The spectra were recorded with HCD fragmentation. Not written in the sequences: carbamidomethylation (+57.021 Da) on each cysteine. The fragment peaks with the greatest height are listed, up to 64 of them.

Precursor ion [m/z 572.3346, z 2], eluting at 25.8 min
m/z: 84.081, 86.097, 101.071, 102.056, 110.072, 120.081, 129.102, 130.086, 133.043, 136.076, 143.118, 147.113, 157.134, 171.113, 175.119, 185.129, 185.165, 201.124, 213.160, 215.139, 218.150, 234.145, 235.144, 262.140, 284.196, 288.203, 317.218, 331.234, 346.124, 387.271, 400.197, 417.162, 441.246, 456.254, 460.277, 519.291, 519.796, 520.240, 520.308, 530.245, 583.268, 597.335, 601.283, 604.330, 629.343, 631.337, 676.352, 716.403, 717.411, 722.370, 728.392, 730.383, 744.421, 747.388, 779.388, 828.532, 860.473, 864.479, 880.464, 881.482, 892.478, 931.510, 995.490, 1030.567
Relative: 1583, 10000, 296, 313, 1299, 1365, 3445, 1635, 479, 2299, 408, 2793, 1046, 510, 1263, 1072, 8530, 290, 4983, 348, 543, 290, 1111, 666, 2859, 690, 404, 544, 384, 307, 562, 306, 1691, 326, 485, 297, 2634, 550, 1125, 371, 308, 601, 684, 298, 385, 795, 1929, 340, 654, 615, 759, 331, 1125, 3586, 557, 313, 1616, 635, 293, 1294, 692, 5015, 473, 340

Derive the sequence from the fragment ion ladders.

The uncharged mass of the precursor at m/z 572.3346 (2+) is 1142.655 Da.

y ladder, starting at 19.018 for water plus a proton, read from the C-terminus:
y1 147.113: +128.095 = K
y2 218.150: +71.037 = A
y3 331.234: +113.084 = L/I
y4 460.277: +129.043 = E
y6 676.352: +216.075 = perhaps D + T, or E + S (order unknown)
y7 747.388: +71.036 = A
y8 860.473: +113.085 = L/I
y9 931.510: +71.037 = A
Subtracting the last y ion from MH+: 212.15 = perhaps L/I + V (order unknown)

Take a proton (1.007) as the start and read the b series from the N-terminus:
b2 213.160: +212.153 = perhaps L/I + V (order unknown)
b3 284.196: +71.036 = A

Reading, N- to C-terminus: <212.153>ALA<216.075>ELAK (unresolved stretches are given as masses). I and L are not distinguished.

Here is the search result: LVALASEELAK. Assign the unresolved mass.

The gap of 212.153 is LV, calculated 212.152.
The gap of 216.075 is SE, calculated 216.075.
Its calculated mass is 1142.655 Da, and the precursor gives 1142.655.

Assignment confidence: 99%
Peak assignments:
* 86.10 = immonium L/I
* 185.17 = a2
* 931.51 = y9
* 213.16 = b2
* 747.39 = y7
* 129.10 = y1-H2O
* 284.20 = b3
* 147.11 = y1
* 676.35 = y6
* 130.09 = y1-NH3
* 860.47 = y8
* 84.08 = immonium K-NH3
* 185.13 = int. AL
* 157.13 = int. AL-CO
* 331.23 = y3
* 218.15 = y2
* 171.11 = int. VA
* 460.28 = y4
* 143.12 = int. VA-CO
* 346.12 = int. SEE
* 102.06 = immonium E
* 417.16 = int. ASEE
* 201.12 = y2-NH3